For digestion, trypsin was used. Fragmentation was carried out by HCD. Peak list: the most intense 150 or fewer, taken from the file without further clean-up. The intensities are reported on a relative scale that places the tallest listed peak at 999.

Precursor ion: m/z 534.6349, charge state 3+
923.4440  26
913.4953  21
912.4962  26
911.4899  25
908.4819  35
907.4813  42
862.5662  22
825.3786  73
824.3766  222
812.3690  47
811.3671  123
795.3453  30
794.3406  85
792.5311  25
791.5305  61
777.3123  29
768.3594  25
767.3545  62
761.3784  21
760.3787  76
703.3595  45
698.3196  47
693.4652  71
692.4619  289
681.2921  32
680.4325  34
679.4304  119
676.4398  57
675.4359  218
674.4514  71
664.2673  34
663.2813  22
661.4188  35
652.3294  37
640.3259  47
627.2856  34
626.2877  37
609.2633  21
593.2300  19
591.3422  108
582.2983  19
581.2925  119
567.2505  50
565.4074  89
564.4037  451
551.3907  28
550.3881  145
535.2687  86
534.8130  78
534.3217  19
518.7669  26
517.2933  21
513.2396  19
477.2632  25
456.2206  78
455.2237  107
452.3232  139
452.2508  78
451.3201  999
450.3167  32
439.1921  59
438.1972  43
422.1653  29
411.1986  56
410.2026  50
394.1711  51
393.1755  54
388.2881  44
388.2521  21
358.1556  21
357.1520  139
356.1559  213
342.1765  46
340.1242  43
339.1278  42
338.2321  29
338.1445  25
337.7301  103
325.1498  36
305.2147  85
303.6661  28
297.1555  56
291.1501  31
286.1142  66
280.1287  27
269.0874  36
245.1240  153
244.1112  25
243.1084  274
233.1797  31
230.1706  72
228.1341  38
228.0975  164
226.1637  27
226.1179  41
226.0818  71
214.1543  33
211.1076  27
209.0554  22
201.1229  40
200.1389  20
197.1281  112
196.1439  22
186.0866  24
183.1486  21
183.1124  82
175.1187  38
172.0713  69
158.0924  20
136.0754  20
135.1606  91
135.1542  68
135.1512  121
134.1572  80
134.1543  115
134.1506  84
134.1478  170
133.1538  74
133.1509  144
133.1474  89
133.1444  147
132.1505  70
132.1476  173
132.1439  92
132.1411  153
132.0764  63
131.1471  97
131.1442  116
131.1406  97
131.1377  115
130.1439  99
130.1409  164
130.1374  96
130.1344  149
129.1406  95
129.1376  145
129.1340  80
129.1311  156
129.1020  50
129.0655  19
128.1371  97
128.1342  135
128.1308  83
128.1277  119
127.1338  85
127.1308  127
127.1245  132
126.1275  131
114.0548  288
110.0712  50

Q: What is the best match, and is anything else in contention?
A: [+42.0106]-ANQVNGNAVQLK[+304.2071] [firm, 99%]

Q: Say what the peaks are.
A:
y1	451.3201
y1++	226.1637
y2	564.4037
y3	692.4619
y4	791.5305
y5	862.5662
b1	114.0548
b2	228.0975
b3	356.1559
b4	455.2237
b6	626.2877
b8	811.3671
y3-H2O	674.4514
y3-NH3	675.4359
b3-H2O	338.1445
b3-NH3	339.1278
b4-NH3	438.1972
b6-NH3	609.2633
b8-NH3	794.3406
int(NA-CO)	158.0924
int(NG)	172.0713
int(NA)	186.0866
int(QV-CO)	200.1389
int(QV)	228.1341
int(NQ)	243.1084
int(NGN)	286.1142
int(NQV)	342.1765
int(NGNA)	357.1520
int(NQVN)	456.2206
whole tag	305.2147
reporter ion	126.1275
reporter ion	127.1245
reporter ion	127.1308
reporter ion	127.1338
reporter ion	128.1277
reporter ion	128.1308
reporter ion	128.1342
reporter ion	128.1371
reporter ion	129.1311
reporter ion	129.1340
reporter ion	129.1376
reporter ion	129.1406
reporter ion	130.1344
reporter ion	130.1374
reporter ion	130.1409
reporter ion	130.1439
reporter ion	131.1377
reporter ion	131.1406
reporter ion	131.1442
reporter ion	131.1471
reporter ion	132.1411
reporter ion	132.1439
reporter ion	132.1476
reporter ion	132.1505
reporter ion	133.1444
reporter ion	133.1474
reporter ion	133.1509
reporter ion	133.1538
reporter ion	134.1478
reporter ion	134.1506
reporter ion	134.1543
reporter ion	134.1572
reporter ion	135.1512
reporter ion	135.1542
reporter ion	135.1606
int(NQ) isotope	244.1112
int(NGNA) isotope	358.1556
y1 isotope	452.3232
y2 isotope	565.4074
y3-NH3 isotope	676.4398
y3 isotope	693.4652
y4 isotope	792.5311
b8-NH3 isotope	795.3453
b8 isotope	812.3690

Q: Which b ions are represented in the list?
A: b1, b2, b3, b4, b6 and b8.

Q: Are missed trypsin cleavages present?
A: No, none.